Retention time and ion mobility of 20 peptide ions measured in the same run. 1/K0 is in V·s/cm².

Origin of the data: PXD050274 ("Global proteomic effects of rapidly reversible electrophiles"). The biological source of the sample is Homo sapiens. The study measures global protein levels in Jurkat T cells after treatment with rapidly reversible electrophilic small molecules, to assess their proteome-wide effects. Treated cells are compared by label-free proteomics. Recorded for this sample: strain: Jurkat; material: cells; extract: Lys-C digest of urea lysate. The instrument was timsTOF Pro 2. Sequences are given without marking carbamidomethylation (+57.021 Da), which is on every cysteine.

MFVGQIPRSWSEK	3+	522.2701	32.5	0.810
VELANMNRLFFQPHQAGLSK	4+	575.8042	36.1	0.841
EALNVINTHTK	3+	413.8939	22.7	0.705
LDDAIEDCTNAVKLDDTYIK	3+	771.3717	34.4	0.878
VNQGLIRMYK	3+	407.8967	26.0	0.718
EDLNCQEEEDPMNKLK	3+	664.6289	26.5	0.893
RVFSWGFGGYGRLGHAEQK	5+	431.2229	30.5	0.758
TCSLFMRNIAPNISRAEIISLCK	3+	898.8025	39.1	1.024
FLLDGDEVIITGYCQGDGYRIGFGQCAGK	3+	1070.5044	43.6	1.053
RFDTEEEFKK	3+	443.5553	19.7	0.719
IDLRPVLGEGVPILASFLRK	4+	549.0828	50.7	0.835
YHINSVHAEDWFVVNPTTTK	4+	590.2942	34.5	0.867
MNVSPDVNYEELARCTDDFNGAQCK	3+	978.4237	35.4	0.990
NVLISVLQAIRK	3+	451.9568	43.4	0.742
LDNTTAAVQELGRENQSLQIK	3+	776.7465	32.7	0.995
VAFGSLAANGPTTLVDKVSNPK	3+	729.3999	36.5	0.906
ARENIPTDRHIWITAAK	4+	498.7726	25.5	0.784
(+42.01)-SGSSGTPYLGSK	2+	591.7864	25.6	0.882
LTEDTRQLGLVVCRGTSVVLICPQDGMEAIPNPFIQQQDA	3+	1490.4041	48.0	1.246
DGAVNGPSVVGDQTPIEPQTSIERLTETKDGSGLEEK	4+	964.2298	35.8	1.074